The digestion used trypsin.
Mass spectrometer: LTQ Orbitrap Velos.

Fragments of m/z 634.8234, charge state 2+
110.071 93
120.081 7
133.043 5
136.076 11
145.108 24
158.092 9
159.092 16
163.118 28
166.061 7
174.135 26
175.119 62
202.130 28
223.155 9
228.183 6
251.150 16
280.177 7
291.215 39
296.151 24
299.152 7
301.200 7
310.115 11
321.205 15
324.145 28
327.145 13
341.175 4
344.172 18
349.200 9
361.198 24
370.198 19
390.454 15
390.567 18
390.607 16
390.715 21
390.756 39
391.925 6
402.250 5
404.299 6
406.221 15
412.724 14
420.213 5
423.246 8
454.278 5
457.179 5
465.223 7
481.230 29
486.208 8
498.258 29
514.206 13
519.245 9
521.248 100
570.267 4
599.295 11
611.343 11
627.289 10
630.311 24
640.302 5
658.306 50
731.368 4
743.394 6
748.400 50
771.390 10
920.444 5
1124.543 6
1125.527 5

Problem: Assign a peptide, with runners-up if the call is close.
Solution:
* [iTRAQ4plex]-GFGDHIHWR (very high, 99%)

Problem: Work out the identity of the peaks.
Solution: 175.119 [y1+], 361.198 [y2+], 498.258 [y3+], 611.343 [y4+], 748.400 [y5+], 920.444 [y7+], 202.130 [b1+], 349.200 [b2+], 406.221 [b3+], 521.248 [b4+], 658.306 [b5+], 771.390 [b6+], 158.092 [y1-NH3+], 344.172 [y2-NH3+], 481.230 [y3-NH3+], 731.368 [y5-NH3+], 640.302 [b5-H2O+], 174.135 [a1+], 321.205 [a2+], 630.311 [a5+], 743.394 [a6+], 223.155 [internal HI-CO], 251.150 [internal HI], 296.151 [internal HW-CO], 310.115 [internal GDH], 324.145 [internal HW], 110.071 [Imm-H], 120.081 [Imm-F], 159.092 [Imm-W], 145.108 [whole tag]

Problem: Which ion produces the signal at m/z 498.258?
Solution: The peak at m/z 498.258 comes from y3+, that is, the last 3 residues (HWR), charge 1+.

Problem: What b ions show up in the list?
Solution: b1, b2, b3, b4, b5 and b6.

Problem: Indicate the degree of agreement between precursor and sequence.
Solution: The error is -0.8 ppm relative to the theoretical m/z of 634.8239.

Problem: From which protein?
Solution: Thioredoxin domain-containing protein 12 (TXNDC12, O95881), residues 33 to 41.